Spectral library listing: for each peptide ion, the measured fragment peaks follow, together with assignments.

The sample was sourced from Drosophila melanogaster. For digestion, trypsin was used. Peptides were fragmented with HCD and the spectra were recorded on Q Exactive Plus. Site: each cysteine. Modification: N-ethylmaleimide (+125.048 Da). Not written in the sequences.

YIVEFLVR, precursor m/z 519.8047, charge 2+
• 72.082 : 12 <V immonium>
• 84.716 : 5
• 86.097 : 45 <L/I immonium>
• 97.239 : 3
• 110.072 : 2
• 120.081 : 11 <F immonium>
• 128.107 : 5
• 136.076 : 64 <Y immonium>
• 162.091 : 5
• 167.056 : 10
• 175.119 : 8 <y1>
• 185.165 : 4 <internal-IV-28>
• 199.181 : 5
• 201.124 : 4 <internal-VE-28>
• 213.160 : 3 <internal-IV>
• 227.176 : 5
• 229.119 : 6 <internal-VE>
• 239.095 : 3
• 249.160 : 100 <a2>
• 261.160 : 14 <internal-FL>
• 274.188 : 3 <y2>
• 275.176 : 3
• 277.155 : 36 <b2>
• 289.155 : 4
• 299.062 : 28
• 344.977 : 3
• 359.029 : 3
• 376.224 : 3 <b3>
• 387.272 : 3 <y3>
• 415.037 : 6
• 534.340 : 20 <y4>
• 549.315 : 6
• 648.384 : 3
• 663.383 : 31 <y5>
• 715.437 : 3
• 737.385 : 2
• 749.431 : 13
• 762.451 : 98 <y6>
• 814.504 : 4
• 875.535 : 7 <y7>
Reliability: firm

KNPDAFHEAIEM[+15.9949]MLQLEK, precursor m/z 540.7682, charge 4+
• 213.087 : 14 <internal-PD>
• 242.150 : 16 <internal-LQ>
• 249.160 : 28
• 258.145 : 17 <y2-18>
• 269.096 : 40
• 276.156 : 18 <y2>
• 277.085 : 25 <internal-EM[+15.9949]>
• 293.165 : 58
• 297.090 : 13
• 314.153 : 19
• 321.160 : 23
• 342.149 : 14
• 389.240 : 28 <y3>
• 445.883 : 19
• 470.220 : 26 <b8^2+>
• 499.288 : 26 <y4-18>
• 500.270 : 37 <y4-17>
• 505.739 : 100 <b9^2+>
• 517.299 : 66 <y4>
• 524.768 : 18 <parent-64^4+>
• 525.019 : 27 <parent-64^4+ iso1>
• 548.284 : 18
• 562.281 : 63 <b10^2+>
• 618.977 : 15
• 626.802 : 92 <b11^2+>
• 629.343 : 41
• 630.383 : 74 <y5>
• 672.401 : 28
• 689.335 : 16
• 691.313 : 14 <b12-18^2+>
• 700.320 : 91 <b12^2+>
• 720.926 : 16
• 742.425 : 40
• 753.933 : 14
• 756.443 : 14
• 760.372 : 59
• 761.427 : 52 <y6>
• 765.840 : 25 <b13^2+>
• 1010.461 : 16 <b9>
• 1038.509 : 21
Reliability: firm

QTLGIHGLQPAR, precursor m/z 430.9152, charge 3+
• 90.095 : 44
• 101.072 : 38 <a1>
• 110.072 : 84 <H immonium>
• 120.081 : 65
• 128.107 : 21
• 129.103 : 26
• 136.076 : 100
• 137.117 : 54
• 143.118 : 19
• 147.113 : 19
• 155.127 : 41
• 175.119 : 32 <y1>
• 183.113 : 21
• 185.128 : 43
• 201.087 : 18
• 201.124 : 23
• 229.082 : 19
• 300.204 : 22
• 316.680 : 16 <b6-18^2+>
• 318.191 : 27
• 343.209 : 77 <y3>
• 345.191 : 23 <b7-18^2+>
• 359.029 : 16
• 360.029 : 37
• 361.026 : 22
• 363.231 : 18
• 389.720 : 87 <y7^2+>
• 415.280 : 16
• 424.911 : 94 <parent-18^3+>
• 471.269 : 24 <y4>
• 474.773 : 52
• 495.293 : 17 <b5-18>
• 531.315 : 31 <y10^2+>
• 564.308 : 36
• 598.328 : 19
• 631.391 : 45
• 641.374 : 77 <y6>
• 722.394 : 21
• 746.419 : 26
• 778.434 : 16 <y7>
Reliability: firm

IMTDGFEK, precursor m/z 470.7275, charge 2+
• 69.071 : 5
• 70.066 : 4
• 72.082 : 3
• 77.369 : 3
• 84.082 : 3 <K-17 immonium>
• 86.097 : 100 <L/I immonium>
• 104.053 : 7 <M immonium>
• 120.081 : 2 <F immonium>
• 129.103 : 6 <y1-18>
• 130.066 : 2
• 130.086 : 2 <y1-17>
• 132.081 : 2
• 136.076 : 2
• 137.117 : 2
• 147.113 : 6 <y1>
• 154.050 : 3
• 159.092 : 4
• 169.134 : 44
• 170.060 : 2
• 213.087 : 3
• 217.137 : 64 <a2>
• 235.075 : 3
• 240.135 : 2
• 245.132 : 12 <b2>
• 258.145 : 4 <y2-18>
• 276.156 : 6 <y2>
• 393.177 : 2
• 405.179 : 4 <y7-18^2+>
• 461.720 : 4 <parent-18^2+>
• 480.246 : 13 <y4>
• 493.323 : 4
• 529.310 : 2
• 550.214 : 2
• 564.828 : 4
• 595.273 : 5 <y5>
• 678.308 : 2 <y6-18>
• 696.320 : 58 <y6>
• 705.476 : 2
• 809.349 : 7 <y7-18>
• 827.361 : 22 <y7>
Reliability: firm

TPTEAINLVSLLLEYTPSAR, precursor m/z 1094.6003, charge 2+
• 171.113 : 5 <a2>
• 175.120 : 6 <y1>
• 199.108 : 10 <b2>
• 328.150 : 6 <internal-PTE>
• 399.188 : 13 <internal-PTEA>
• 411.188 : 7 <b4-18>
• 429.198 : 17 <b4>
• 430.241 : 53 <y4>
• 482.225 : 12 <b5-18>
• 500.235 : 44 <b5>
• 512.272 : 13 <internal-PTEAI>
• 531.289 : 34 <y5>
• 585.324 : 12 <a6>
• 595.308 : 13 <b6-18>
• 613.320 : 31 <b6>
• 694.352 : 31 <y6>
• 709.350 : 7 <b7-18>
• 710.335 : 9 <b7-17>
• 727.362 : 17 <b7>
• 739.398 : 7
• 822.435 : 10 <b8-18>
• 823.392 : 39 <y7>
• 840.446 : 29 <b8>
• 921.503 : 9 <b9-18>
• 922.492 : 11 <b9-17>
• 936.479 : 47 <y8>
• 939.514 : 26 <b9>
• 1008.535 : 5 <b10-18>
• 1049.563 : 46 <y9>
• 1085.595 : 8 <parent-18^2+>
• 1086.090 : 14 <parent-17^2+>
• 1121.621 : 9 <b11-18>
• 1162.648 : 23 <y10>
• 1249.679 : 100 <y11>
• 1252.704 : 12 <b12>
• 1348.749 : 76 <y12>
• 1461.832 : 25 <y13>
• 1575.875 : 67 <y14>
• 1688.961 : 25 <y15>
• 1759.993 : 16 <y16>
Reliability: firm